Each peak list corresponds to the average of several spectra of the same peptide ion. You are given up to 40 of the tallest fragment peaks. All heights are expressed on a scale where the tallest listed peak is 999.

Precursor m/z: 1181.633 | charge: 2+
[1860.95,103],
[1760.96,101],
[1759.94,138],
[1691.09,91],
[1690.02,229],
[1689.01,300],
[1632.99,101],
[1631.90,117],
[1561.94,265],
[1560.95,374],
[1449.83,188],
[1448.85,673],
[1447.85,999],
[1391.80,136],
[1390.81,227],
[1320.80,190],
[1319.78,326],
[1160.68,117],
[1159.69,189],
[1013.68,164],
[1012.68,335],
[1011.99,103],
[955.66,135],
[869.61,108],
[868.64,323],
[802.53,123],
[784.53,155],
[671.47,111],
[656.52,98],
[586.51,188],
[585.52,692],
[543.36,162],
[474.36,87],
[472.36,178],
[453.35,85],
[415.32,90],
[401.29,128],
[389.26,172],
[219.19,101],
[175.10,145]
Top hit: AFIGLTAGAIGAC(+57.02)FGSPADLALIR
Est. probability: 99%
Other possibilities: none found
PTMs: carbamidomethylation on C13; Elemental formula: C107H172N28O30S; Matched intensity: 89%; Backbone bonds with an ion: 17 of 23
Explained peaks:
[1860.95,103] [y19],
[1760.96,101] [?],
[1759.94,138] [y18 or b19-H2O],
[1691.09,91] [?],
[1690.02,229] [y17 M+1],
[1689.01,300] [y17],
[1632.99,101] [y16 M+1],
[1631.90,117] [y16],
[1561.94,265] [y15 M+1],
[1560.95,374] [y15],
[1449.83,188] [?],
[1448.85,673] [y14 M+1],
[1447.85,999] [y14],
[1391.80,136] [y13 M+1],
[1390.81,227] [y13],
[1320.80,190] [y12 M+1],
[1319.78,326] [y12],
[1160.68,117] [y11 M+1],
[1159.69,189] [y11],
[1013.68,164] [y10 M+1],
[1012.68,335] [y10],
[1011.99,103] [?],
[955.66,135] [y9],
[869.61,108] [y8 M+1],
[868.64,323] [y8],
[802.53,123] [b9],
[784.53,155] [b9-H2O],
[671.47,111] [?],
[656.52,98] [b7-H2O],
[586.51,188] [y5 M+1],
[585.52,692] [y5],
[543.36,162] [?],
[474.36,87] [a5],
[472.36,178] [y4],
[453.35,85] [?],
[415.32,90] [?],
[401.29,128] [y3],
[389.26,172] [b4],
[219.19,101] [b2],
[175.10,145] [y1]

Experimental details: Origin (species): Zea mays. The fragmentation method was HCD. Fragment masses are of low resolution, good to about 0.5 m/z.